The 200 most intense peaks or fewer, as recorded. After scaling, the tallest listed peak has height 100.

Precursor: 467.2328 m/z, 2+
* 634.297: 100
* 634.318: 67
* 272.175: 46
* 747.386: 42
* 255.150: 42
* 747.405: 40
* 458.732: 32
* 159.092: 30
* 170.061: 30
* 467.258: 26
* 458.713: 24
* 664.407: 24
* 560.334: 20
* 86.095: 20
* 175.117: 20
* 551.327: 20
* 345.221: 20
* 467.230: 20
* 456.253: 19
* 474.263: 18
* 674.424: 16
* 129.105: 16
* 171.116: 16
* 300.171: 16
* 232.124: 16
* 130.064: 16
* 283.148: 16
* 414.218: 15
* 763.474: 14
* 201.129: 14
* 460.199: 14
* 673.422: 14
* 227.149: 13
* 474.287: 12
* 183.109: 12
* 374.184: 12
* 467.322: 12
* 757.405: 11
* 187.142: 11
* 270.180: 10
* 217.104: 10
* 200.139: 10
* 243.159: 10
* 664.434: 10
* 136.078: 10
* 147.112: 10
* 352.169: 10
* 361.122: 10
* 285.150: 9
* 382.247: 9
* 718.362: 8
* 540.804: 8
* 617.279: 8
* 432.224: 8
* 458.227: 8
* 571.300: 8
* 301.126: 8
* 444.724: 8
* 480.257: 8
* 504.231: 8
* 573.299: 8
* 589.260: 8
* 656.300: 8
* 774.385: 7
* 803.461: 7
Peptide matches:
* WLC(cam)EAVR [99%]
Formula: C41H64N12O11S; Calculated monoisotopic mass: 932.4538 Da; Error: -3.0 ppm; Protein match: Secreted frizzled-related protein 1 (SFRP1, Q8N474); Location: 131-137; Observed mass: 932.451 Da; Residues the ladder does not order: A5-V6
Peak labels: 86.095 -> imm. L/I, 159.092 -> imm. W, 175.117 -> y1+, 272.175 -> a2+, 300.171 -> b2+, 345.221 -> y3+, 456.253 -> y4-H2O+, 458.227 -> parent-H2O++, 458.713 -> parent-NH3++, 460.199 -> b3+, 467.230 -> parent++, 474.263 -> y4+, 617.279 -> y5-NH3+, 634.297 -> y5+, 747.386 -> y6+

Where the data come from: This one is from Homo sapiens. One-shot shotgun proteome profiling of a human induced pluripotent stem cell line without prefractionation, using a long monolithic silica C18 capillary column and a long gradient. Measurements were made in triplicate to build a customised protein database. The sample: strain: 201B7 induced pluripotent stem cell line (passage 32); material: cell lysate tryptic digest. The digest was prepared with trypsin. Data were collected on TripleTOF 5600.